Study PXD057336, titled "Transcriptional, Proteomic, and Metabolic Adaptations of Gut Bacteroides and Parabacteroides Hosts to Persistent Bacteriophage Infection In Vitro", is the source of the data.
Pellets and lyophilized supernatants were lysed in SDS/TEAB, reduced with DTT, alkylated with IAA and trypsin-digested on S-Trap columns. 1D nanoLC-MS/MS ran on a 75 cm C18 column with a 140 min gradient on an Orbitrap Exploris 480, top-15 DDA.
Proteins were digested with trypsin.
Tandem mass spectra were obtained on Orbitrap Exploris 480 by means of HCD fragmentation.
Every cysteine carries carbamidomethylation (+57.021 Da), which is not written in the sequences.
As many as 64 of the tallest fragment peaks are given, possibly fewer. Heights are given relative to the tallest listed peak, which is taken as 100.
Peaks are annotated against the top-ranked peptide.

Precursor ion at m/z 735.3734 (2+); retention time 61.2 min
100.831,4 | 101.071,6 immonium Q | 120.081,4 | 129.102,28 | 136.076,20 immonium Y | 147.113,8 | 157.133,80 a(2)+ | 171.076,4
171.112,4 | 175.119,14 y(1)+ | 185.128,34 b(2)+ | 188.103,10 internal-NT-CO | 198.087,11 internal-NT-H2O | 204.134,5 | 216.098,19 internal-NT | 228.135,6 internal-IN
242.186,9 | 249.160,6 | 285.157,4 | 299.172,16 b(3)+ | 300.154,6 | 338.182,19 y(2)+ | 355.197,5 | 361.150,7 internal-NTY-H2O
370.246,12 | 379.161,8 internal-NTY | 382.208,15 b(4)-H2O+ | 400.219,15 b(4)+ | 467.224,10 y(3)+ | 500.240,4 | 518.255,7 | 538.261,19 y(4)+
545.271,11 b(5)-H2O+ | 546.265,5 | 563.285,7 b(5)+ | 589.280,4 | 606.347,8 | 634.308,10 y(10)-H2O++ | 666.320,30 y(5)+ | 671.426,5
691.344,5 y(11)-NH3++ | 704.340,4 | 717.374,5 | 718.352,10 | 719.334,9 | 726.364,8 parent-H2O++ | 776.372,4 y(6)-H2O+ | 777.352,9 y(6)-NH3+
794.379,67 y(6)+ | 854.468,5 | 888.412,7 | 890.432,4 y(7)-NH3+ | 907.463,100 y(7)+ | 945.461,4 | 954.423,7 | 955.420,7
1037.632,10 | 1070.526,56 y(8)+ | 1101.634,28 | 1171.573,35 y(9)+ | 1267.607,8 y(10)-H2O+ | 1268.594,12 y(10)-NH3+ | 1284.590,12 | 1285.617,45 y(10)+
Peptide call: AINTYLQQAEYR (prob. 0.99)
Modifications: none | Calculated mass: 1468.7310 Da | Bond coverage: 10 of 11 | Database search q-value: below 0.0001 | Measured neutral mass: 1468.732 Da | Order not fixed by the main ion series: A1-I2